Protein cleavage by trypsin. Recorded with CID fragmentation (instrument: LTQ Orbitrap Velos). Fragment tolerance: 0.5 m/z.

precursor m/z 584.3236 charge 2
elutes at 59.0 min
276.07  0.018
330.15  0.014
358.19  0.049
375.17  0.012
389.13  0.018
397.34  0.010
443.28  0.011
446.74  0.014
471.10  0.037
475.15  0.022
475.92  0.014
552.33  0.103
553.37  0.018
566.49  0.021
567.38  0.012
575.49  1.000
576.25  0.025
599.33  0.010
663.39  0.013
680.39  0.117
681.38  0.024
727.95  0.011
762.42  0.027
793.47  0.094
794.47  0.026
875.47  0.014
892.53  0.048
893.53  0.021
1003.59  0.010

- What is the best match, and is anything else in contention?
  QFVLQYLEK (almost certain, 99%)

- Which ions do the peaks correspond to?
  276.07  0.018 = ?
330.15  0.014 = ?
358.19  0.049 = b3-NH3
375.17  0.012 = ?
389.13  0.018 = ?
397.34  0.010 = ?
443.28  0.011 = ?
446.74  0.014 = ?
471.10  0.037 = ?
475.15  0.022 = ?
475.92  0.014 = ?
552.33  0.103 = y4
553.37  0.018 = y4 iso1
566.49  0.021 = ?
567.38  0.012 = ?
575.49  1.000 = p-H2O²⁺
576.25  0.025 = ?
599.33  0.010 = ?
663.39  0.013 = ?
680.39  0.117 = y5
681.38  0.024 = y5 iso1
727.95  0.011 = ?
762.42  0.027 = b6-NH3
793.47  0.094 = y6
794.47  0.026 = y6 iso1
875.47  0.014 = ?
892.53  0.048 = ?
893.53  0.021 = ?
1003.59  0.010 = ?

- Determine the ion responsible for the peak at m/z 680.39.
  At m/z 680.39: y5, corresponding to the last 5 residues (QYLEK), charge 1+.